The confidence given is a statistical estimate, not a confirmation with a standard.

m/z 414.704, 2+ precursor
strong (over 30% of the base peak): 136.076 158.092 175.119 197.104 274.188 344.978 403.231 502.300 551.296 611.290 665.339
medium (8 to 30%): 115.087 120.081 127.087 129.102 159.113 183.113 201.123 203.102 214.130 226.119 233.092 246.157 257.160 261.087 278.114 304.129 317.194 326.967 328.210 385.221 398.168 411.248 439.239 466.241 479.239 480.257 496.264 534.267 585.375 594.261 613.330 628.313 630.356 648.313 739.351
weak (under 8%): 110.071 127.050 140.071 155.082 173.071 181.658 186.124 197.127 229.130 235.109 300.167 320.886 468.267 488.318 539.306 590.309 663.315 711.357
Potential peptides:
- YNAYAAR	firm, 99%
Formula: C37H53N11O11; Theoretical neutral mass: 827.3926 Da; Share of listed intensity explained: 35%; Protein: Possible flavoprotein (Rv1817, Q50616); Location: 377-383; Organism: Mycobacterium tuberculosis; Measured neutral mass: 827.393 Da; Order taken from the database: none
Labelled peaks: 136.076 Imm-Y, 158.092 y(1)-NH3, 175.119 y(1), 229.130 y(2)-NH3, 246.157 y(2), 261.087 b(2)-NH3, 278.114 b(2), 300.167 y(3)-NH3, 317.194 y(3), 480.257 y(4), 534.267 y(5)-NH3, 551.296 y(5), 648.313 y(6)-NH3, 665.339 y(6)
Probable co-eluting peptide: GRPQGDQVEVR (3+, m/z 414.22): 214.130 b(2), 274.188 y(2), 403.231 y(3), 439.239 b(4), 496.264 b(5), 502.300 y(4), 611.290 b(6), 630.356 y(5), 739.351 b(7)

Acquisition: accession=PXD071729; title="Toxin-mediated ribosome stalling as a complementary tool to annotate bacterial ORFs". The sample comes from Mycobacterium tuberculosis H37Rv. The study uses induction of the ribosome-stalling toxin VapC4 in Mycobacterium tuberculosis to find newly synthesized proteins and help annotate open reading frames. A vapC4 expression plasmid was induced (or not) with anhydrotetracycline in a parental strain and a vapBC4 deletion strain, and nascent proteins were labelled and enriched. Enzyme: trypsin. Mass spectrometer used: Orbitrap Eclipse.